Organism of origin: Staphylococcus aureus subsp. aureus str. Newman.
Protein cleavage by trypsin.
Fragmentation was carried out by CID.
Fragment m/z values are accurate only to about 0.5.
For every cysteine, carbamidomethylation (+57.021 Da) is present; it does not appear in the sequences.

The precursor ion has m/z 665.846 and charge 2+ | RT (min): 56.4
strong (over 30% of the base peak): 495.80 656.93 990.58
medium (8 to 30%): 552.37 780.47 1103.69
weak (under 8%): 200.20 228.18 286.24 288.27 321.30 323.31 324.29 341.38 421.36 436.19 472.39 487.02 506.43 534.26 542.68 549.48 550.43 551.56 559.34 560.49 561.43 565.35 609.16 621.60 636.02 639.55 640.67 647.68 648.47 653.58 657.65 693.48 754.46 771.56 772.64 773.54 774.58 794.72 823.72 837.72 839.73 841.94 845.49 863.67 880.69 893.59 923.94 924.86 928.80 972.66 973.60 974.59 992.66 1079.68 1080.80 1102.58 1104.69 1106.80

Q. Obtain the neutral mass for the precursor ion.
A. 1329.677 Da, found by subtracting 1.00728 from the m/z and multiplying the difference by 2.

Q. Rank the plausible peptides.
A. QVLPLSQEDSSK
Estimated probability: 0.99

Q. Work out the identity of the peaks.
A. b2+ 228.18, b3-H2O+ 323.31, b3+ 341.38, b4-NH3+ 421.36, y9-H2O++ 487.02, y9++ 495.80, y10++ 552.37, precursor-H2O++ 656.93, y6+ 693.48, y7+ 780.47, y8+ 893.59, y9+ 990.58, b9-H2O+ 992.66, b10-H2O+ 1079.68, b10-H2O+ isotope 1080.80, y10+ 1103.69, y10+ isotope 1104.69

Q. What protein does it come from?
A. ATP synthase gamma chain (atpG, A6QIU8), residues 187 to 198.

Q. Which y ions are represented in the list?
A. y6, y7, y8, y9 and y10.

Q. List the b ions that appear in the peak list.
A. b2 and b3.